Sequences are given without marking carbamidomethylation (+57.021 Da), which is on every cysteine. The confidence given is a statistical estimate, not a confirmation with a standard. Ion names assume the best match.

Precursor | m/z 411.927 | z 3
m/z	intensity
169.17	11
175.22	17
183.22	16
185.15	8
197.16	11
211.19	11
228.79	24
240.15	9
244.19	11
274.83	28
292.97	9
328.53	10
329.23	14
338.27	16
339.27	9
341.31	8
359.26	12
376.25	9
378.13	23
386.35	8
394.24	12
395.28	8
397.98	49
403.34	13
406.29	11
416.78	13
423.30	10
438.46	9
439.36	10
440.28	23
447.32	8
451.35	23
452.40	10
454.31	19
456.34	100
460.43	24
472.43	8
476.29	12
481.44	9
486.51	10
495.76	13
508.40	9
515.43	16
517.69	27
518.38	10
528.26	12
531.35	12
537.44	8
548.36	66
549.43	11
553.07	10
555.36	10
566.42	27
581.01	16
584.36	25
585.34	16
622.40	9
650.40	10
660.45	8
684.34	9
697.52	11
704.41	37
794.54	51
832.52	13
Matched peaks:
m/z 175.22: y1
m/z 244.19: b2
m/z 359.26: y3
m/z 397.98: y7^2+
m/z 438.46: b8^2+
m/z 440.28: b4
m/z 447.32: y8^2+
m/z 456.34: y4
m/z 495.76: y9^2+
m/z 584.36: y5
m/z 650.40: b6
m/z 697.52: y6
m/z 794.54: y7
Rank 1: KDPVPLKPLAR (confidence 0.99)
Modified residues: none
Chemical formula: C57H100N16O14
Calculated monoisotopic mass: 1232.7605 Da
Backbone bonds with an ion: 8 of 10
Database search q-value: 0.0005
Organism: Pogona vitticeps
Observed mass: 1232.759 Da

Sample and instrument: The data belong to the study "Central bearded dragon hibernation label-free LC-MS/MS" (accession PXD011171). The material is from Pogona vitticeps. enzyme=trypsin. Run on Orbitrap Fusion Lumos. The fragment scans are low resolution (about ±0.5 m/z).